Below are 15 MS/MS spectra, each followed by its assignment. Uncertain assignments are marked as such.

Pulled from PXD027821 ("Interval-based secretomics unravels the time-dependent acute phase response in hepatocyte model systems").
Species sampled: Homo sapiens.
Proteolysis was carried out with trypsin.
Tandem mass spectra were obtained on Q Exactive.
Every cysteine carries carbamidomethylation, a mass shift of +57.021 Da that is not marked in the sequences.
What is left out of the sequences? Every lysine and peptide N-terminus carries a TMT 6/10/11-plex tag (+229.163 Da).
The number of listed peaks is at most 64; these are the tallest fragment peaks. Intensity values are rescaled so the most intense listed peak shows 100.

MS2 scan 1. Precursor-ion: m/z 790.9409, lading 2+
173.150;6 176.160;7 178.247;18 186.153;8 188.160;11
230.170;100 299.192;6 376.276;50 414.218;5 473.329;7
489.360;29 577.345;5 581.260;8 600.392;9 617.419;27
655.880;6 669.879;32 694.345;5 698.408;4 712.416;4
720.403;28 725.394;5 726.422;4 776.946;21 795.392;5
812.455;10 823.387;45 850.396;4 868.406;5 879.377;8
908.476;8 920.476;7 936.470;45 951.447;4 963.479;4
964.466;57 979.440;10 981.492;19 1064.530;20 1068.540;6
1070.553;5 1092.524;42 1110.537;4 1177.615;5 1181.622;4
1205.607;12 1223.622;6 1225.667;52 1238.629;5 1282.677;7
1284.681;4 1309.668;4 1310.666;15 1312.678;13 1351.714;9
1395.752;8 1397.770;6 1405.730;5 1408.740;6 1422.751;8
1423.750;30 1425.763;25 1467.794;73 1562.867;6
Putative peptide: AVLCCMQLK 0.99
Modified residues: only the fixed ones
Matched intensity: 39%
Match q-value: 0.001
Precursor neutral mass: 1579.867 Da
Fragment matches:
y1	376.28
y2	489.36
y3	617.42
b6	964.47
b7	1092.52
b8	1205.61
y3-17	600.39
a6	936.47
a7	1064.53
a8	1177.62
whole tag	230.17

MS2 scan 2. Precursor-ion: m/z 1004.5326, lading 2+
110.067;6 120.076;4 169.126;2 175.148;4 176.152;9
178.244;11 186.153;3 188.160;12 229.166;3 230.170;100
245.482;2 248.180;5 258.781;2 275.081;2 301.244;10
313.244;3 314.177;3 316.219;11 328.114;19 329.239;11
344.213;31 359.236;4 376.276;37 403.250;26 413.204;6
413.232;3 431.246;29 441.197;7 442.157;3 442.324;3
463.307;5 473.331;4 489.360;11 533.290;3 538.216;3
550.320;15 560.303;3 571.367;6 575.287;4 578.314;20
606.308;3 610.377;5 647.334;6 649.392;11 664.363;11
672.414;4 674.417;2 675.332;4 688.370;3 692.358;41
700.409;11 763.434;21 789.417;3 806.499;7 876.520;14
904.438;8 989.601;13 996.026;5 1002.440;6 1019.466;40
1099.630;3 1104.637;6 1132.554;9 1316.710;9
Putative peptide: NSFNPDDIINCLK 0.99
Modified residues: only the fixed ones
Matched intensity: 75%
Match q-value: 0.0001
Precursor neutral mass: 2007.051 Da
Fragment matches:
y1	376.28
y2	489.36
y3	649.39
y4	763.43
y5	876.52
y6	989.60
y7	1104.64
y9	1316.71
b1	344.21
b2	431.25
b3	578.31
b4	692.36
b5	789.42
b6	904.44
b7	1019.47
b8	1132.55
b2-18	413.23
b3-18	560.30
b4-17	675.33
b7-17	1002.44
a1	316.22
a2	403.25
a3	550.32
a4	664.36
precursor-17^2	996.03
internal NC	275.08
internal PDD	328.11
internal PDDI	441.20
internal NPDD	442.16
whole tag	230.17

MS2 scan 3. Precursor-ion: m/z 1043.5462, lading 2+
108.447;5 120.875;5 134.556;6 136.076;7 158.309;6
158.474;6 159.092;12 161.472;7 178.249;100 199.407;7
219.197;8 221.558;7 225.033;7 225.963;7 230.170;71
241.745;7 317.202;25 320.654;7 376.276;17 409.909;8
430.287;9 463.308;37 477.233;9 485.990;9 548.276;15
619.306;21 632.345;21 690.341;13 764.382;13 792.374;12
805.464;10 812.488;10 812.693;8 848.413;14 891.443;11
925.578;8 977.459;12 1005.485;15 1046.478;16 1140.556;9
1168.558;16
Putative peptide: SLSDCVNYIVQDSK 0.99
Modified residues: only the fixed ones
Matched intensity: 44%
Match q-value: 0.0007
Precursor neutral mass: 2085.078 Da
Fragment matches:
y1	376.28
y2	463.31
y5	805.46
b1	317.20
b2	430.29
b4	632.35
b5	792.37
b6	891.44
b7	1005.49
b8	1168.56
a5	764.38
a8	1140.56
immonium Y	136.08
whole tag	230.17

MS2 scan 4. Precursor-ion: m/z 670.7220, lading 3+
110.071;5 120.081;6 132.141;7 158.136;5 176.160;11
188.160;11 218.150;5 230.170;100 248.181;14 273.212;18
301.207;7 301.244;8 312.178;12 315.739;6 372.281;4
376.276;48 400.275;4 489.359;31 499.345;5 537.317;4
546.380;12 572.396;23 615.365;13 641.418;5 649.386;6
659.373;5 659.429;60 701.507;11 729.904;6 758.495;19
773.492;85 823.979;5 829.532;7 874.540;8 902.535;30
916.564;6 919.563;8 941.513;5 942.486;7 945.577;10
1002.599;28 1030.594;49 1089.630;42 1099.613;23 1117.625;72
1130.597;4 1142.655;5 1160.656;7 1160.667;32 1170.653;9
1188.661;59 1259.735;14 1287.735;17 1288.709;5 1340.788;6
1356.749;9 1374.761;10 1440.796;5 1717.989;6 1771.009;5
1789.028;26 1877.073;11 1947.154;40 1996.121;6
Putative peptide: AKDEQSAVSM[Oxidation]LK 0.99
Modified residues: oxidation on M10
Matched intensity: 72%
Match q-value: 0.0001
Precursor neutral mass: 2009.144 Da
Fragment matches:
y1	376.28
y2	489.36
b1	301.21
b3	773.49
b4	902.54
b5	1030.59
b6	1117.63
b7	1188.66
b8	1287.74
b9	1374.76
y3-64	572.40
y4-64	659.43
y5-64	758.50
y6-64	829.53
y7-64	916.56
b6-18	1099.61
b7-18	1170.65
b9-18	1356.75
a1	273.21
a4	874.54
a5	1002.60
a6	1089.63
a7	1160.67
a8	1259.74
precursor-64^3	649.39
whole tag	230.17

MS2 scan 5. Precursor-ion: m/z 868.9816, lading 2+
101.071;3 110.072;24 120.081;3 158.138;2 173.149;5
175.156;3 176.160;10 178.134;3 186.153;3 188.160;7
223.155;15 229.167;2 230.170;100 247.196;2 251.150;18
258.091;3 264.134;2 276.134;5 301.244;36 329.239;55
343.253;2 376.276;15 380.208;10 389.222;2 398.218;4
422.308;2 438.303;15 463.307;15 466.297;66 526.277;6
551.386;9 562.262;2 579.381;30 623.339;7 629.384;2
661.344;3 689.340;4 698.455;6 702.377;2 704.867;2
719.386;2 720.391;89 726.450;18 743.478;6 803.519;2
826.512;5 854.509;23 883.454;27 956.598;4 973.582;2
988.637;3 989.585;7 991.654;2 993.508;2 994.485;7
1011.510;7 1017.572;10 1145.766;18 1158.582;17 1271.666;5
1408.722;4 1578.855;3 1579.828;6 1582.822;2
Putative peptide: VHLFQYPCSK 0.99
Modified residues: only the fixed ones
Matched intensity: 84%
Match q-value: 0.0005
Precursor neutral mass: 1735.949 Da
Fragment matches:
y1	376.28
y2	463.31
y3	623.34
y4	720.39
y5	883.45
y6	1011.51
y7	1158.58
y8	1271.67
y9	1408.72
y9^2	704.87
b1	329.24
b2	466.30
b3	579.38
b4	726.45
b5	854.51
b6	1017.57
y4-18	702.38
y6-18	993.51
y6-17	994.49
a1	301.24
a2	438.30
a3	551.39
a4	698.46
a5	826.51
internal HL-28	223.16
internal HL	251.15
internal PC	258.09
internal FQ	276.13
internal HLF	398.22
internal HLFQ	526.28
immonium Q	101.07
immonium H	110.07
immonium F	120.08
whole tag	230.17

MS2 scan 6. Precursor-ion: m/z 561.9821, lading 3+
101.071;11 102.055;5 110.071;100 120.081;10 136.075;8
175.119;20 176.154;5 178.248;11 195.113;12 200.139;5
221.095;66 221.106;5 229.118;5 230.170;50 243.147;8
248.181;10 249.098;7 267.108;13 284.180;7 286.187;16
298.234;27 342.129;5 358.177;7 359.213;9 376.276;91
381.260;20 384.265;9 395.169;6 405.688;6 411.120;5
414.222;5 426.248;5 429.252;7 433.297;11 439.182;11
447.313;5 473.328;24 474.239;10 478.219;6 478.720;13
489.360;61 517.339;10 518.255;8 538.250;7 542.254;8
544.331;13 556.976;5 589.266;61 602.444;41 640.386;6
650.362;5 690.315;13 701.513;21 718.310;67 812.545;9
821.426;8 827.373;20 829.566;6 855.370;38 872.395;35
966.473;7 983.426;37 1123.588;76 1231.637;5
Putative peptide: EDDEHQVIIK 0.99
Modified residues: only the fixed ones
Matched intensity: 55%
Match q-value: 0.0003
Precursor neutral mass: 1682.924 Da
Fragment matches:
y1	376.28
y2	489.36
y3	602.44
y4	701.51
y5	829.57
b1	359.21
b2	474.24
b3	589.27
b4	718.31
b5	855.37
b6	983.43
y5-17	812.55
a4	690.32
a5	827.37
internal EH-18	249.10
internal EH	267.11
internal EHQ	395.17
immonium Q	101.07
immonium E	102.06
immonium H	110.07
whole tag	230.17

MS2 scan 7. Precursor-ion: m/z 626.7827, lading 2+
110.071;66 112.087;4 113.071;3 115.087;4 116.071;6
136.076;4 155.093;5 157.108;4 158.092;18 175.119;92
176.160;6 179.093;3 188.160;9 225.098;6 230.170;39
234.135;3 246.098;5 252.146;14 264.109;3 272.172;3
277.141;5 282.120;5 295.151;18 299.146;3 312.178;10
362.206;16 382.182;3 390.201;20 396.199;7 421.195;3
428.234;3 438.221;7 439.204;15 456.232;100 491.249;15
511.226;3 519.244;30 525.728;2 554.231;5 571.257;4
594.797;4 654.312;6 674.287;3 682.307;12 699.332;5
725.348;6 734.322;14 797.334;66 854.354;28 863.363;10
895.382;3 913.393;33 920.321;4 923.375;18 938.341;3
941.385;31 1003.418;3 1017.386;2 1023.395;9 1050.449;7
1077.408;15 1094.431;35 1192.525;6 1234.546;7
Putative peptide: CEYDGSHR 0.99
Modified residues: only the fixed ones
Matched intensity: 78%
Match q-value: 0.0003
Precursor neutral mass: 1251.551 Da
Fragment matches:
y1	175.12
y2	312.18
y4	456.23
y5	571.26
y6	734.32
y7	863.36
b1	390.20
b2	519.24
b3	682.31
b4	797.33
b5	854.35
b6	941.39
y1-18	157.11
y1-17	158.09
y2-17	295.15
y3-17	382.18
y4-18	438.22
y4-17	439.20
y5-17	554.23
b6-18	923.38
a1	362.21
a2	491.25
a3	654.31
a6	913.39
internal SH	225.10
internal GSH-18	264.11
internal GSH	282.12
immonium H	110.07
immonium R-17	112.09
immonium Y	136.08
whole tag	230.17

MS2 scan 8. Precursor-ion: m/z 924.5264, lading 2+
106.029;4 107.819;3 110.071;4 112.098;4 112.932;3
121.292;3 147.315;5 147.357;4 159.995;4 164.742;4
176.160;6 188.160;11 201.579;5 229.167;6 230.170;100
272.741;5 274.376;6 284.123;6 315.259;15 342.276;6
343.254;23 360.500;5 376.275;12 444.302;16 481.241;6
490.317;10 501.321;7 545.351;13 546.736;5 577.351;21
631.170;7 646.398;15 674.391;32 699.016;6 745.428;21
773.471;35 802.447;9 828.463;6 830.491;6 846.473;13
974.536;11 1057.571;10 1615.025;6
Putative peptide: LTTEATQTPVSNK 0.99
Modified residues: only the fixed ones
Matched intensity: 71%
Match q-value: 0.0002
Precursor neutral mass: 1847.038 Da
Fragment matches:
y1	376.28
y2	490.32
y3	577.35
y5	773.47
b1	343.25
b2	444.30
b3	545.35
b4	674.39
b5	745.43
b6	846.47
b7	974.54
b6-18	828.46
b8-18	1057.57
a1	315.26
a4	646.40
whole tag	230.17

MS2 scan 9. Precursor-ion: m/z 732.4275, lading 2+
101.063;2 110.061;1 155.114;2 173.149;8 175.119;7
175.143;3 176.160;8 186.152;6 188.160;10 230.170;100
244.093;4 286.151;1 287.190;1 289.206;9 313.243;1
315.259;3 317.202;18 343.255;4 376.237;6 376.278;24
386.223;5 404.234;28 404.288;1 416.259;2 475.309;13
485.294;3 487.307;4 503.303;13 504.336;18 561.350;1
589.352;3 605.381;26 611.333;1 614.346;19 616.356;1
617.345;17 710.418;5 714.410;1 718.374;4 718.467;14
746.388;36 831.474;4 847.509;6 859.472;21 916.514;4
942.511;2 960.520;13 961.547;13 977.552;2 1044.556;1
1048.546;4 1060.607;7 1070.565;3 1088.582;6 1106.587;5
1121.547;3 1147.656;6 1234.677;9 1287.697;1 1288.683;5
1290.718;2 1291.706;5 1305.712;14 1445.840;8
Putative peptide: SSVNELTQK 0.99
Modified residues: only the fixed ones
Matched intensity: 72%
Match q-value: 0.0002
Precursor neutral mass: 1462.840 Da
Fragment matches:
y1	376.28
y2	504.34
y3	605.38
y4	718.47
y5	847.51
y6	961.55
y8	1147.66
b1	317.20
b2	404.23
b3	503.30
b4	617.35
b5	746.39
b6	859.47
b7	960.52
b8	1088.58
y2-17	487.31
b2-18	386.22
b3-18	485.29
b7-18	942.51
b8-18	1070.57
a1	289.21
a2	376.24
a3	475.31
a4	589.35
a6	831.47
internal NE	244.09
whole tag	230.17

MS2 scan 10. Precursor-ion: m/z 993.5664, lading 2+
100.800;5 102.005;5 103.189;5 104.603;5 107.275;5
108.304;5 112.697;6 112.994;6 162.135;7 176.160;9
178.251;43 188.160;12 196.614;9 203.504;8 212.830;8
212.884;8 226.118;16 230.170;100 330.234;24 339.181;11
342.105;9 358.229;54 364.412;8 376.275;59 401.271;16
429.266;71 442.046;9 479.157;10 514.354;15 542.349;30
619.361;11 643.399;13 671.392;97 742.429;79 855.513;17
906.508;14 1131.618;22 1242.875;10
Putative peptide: QALEALPQLSSGADK 0.99
Modified residues: only the fixed ones
Matched intensity: 76%
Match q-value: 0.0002
Precursor neutral mass: 1985.118 Da
Fragment matches:
y1	376.28
y4	619.36
y7	906.51
y9	1131.62
b1	358.23
b2	429.27
b3	542.35
b4	671.39
b5	742.43
b6	855.51
a1	330.23
a2	401.27
a3	514.35
a4	643.40
internal PQ	226.12
whole tag	230.17

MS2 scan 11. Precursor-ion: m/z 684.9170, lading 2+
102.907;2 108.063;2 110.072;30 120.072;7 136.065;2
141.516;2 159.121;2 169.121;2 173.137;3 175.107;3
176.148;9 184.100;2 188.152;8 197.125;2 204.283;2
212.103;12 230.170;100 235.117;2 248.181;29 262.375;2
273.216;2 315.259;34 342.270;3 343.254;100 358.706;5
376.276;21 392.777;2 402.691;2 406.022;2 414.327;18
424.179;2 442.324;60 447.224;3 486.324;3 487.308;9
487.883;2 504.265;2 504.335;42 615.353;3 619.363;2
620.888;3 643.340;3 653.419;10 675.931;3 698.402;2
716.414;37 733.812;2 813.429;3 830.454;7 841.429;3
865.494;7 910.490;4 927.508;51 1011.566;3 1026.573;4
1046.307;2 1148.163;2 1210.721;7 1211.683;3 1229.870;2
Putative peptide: LVPNPDQK 0.99
Modified residues: only the fixed ones
Matched intensity: 77%
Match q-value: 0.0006
Precursor neutral mass: 1367.819 Da
Fragment matches:
y1	376.28
y2	504.34
y3	619.36
y4	716.41
y4^2	358.71
y5	830.45
y6	927.51
y7	1026.57
b1	343.25
b2	442.32
b4	653.42
b6	865.49
y2-18	486.32
y2-17	487.31
y4-18	698.40
y5-17	813.43
y6-17	910.49
a1	315.26
a2	414.33
internal PN	212.10
internal PNPD	424.18
whole tag	230.17

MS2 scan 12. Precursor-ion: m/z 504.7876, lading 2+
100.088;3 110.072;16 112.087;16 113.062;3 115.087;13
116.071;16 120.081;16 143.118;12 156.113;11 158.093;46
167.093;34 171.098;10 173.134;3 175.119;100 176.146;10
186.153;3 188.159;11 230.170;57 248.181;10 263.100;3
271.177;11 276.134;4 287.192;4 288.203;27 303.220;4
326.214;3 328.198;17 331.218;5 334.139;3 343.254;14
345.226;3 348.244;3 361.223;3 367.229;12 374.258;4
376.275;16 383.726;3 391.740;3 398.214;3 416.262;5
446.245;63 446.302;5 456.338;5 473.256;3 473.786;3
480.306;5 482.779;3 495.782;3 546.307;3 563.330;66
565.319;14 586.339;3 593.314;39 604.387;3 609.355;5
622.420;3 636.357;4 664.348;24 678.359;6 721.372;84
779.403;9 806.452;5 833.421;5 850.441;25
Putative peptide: TDFAGLR 0.99
Modified residues: only the fixed ones
Matched intensity: 67%
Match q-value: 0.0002
Precursor neutral mass: 1007.561 Da
Fragment matches:
y1	175.12
y2	288.20
y3	345.23
y4	416.26
y5	563.33
y6	678.36
b1	331.22
b2	446.25
b3	593.31
b4	664.35
b5	721.37
y1-17	158.09
y2-17	271.18
y3-17	328.20
y5-17	546.31
a1	303.22
a3	565.32
a4	636.36
precursor-18^2	495.78
internal FAG	276.13
internal DFA	334.14
immonium R-17	112.09
immonium F	120.08
whole tag	230.17

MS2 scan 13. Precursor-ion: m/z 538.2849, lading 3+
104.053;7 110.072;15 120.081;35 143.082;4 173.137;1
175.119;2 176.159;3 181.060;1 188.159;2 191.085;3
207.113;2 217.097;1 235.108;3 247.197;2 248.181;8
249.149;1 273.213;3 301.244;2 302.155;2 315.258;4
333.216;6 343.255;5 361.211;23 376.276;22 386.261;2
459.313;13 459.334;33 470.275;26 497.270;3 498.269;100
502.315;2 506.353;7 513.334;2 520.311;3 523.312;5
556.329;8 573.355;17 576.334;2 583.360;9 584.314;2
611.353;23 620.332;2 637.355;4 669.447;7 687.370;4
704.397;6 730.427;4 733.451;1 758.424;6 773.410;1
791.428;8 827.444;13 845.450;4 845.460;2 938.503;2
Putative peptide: MHIFSMNM[Oxidation]K 0.99
Modified residues: oxidation on M8
Matched intensity: 74%
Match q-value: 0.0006
Precursor neutral mass: 1611.833 Da
Fragment matches:
y1	376.28
y2	523.31
y3	637.36
b1	361.21
b2	498.27
b3	611.35
b4	758.42
b5	845.45
y2-64	459.31
y3-64	573.36
y3-17	620.33
y4-64	704.40
y5-64	791.43
y6-64	938.50
b5-18	827.44
a1	333.22
a2	470.28
a3	583.36
a4	730.43
internal FS-28	207.11
internal FS-18	217.10
internal FS	235.11
immonium M	104.05
immonium H	110.07
immonium F	120.08

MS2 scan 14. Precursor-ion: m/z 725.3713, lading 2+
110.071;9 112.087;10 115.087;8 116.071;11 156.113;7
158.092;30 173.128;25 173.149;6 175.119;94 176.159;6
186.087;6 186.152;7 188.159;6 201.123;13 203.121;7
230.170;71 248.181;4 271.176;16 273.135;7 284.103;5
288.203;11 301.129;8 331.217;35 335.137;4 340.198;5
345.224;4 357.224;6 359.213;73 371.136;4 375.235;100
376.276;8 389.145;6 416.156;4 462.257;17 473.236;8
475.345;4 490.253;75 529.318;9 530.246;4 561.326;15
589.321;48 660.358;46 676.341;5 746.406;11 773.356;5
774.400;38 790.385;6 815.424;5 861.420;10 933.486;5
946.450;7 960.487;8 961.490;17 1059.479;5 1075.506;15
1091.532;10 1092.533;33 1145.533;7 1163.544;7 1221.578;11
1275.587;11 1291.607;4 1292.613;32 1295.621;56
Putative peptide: EMVANWDSLR 0.99
Modified residues: only the fixed ones
Matched intensity: 73%
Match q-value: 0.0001
Precursor neutral mass: 1448.728 Da
Fragment matches:
y1	175.12
y2	288.20
y3	375.24
y5	676.34
y6	790.39
y7	861.42
y9	1091.53
b1	359.21
b2	490.25
b3	589.32
b4	660.36
b5	774.40
b6	960.49
b7	1075.51
y1-17	158.09
y2-17	271.18
y3-18	357.22
y4-17	473.24
y6-17	773.36
a1	331.22
a2	462.26
a3	561.33
a5	746.41
internal SL-28	173.13
internal AN	186.09
internal SL	201.12
internal NW-28	273.14
internal NW	301.13
internal WDS-18	371.14
internal WDS	389.15
internal NWD	416.16
immonium R-17	112.09
whole tag	230.17

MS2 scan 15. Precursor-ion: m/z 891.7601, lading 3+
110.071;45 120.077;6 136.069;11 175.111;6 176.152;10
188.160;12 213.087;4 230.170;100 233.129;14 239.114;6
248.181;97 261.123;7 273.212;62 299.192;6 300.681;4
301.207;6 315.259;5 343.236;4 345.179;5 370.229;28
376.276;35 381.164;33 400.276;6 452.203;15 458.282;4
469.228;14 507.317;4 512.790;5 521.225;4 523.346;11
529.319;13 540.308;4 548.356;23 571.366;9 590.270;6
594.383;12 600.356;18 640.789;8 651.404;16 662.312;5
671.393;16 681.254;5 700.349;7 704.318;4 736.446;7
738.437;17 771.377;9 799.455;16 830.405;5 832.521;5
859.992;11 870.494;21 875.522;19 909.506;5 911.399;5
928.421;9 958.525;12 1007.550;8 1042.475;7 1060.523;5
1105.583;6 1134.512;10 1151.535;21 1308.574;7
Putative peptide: AVEAAQAHQMAPDM[Oxidation]FYCMK 0.60; alternatively AVEAAQAHQM[Oxidation]APDMFYCMK 0.40
Localization is not certain.
Precursor neutral mass: 2672.258 Da
Fragment matches (best match):
y1	376.28
y2	507.32
y4	830.41
y9^2	704.32
b1	301.21
b2	400.28
b3	529.32
b4	600.36
b5	671.39
b6	799.46
b7	870.49
b8	1007.55
y6-64	1060.52
a1	273.21
immonium H	110.07
whole tag	230.17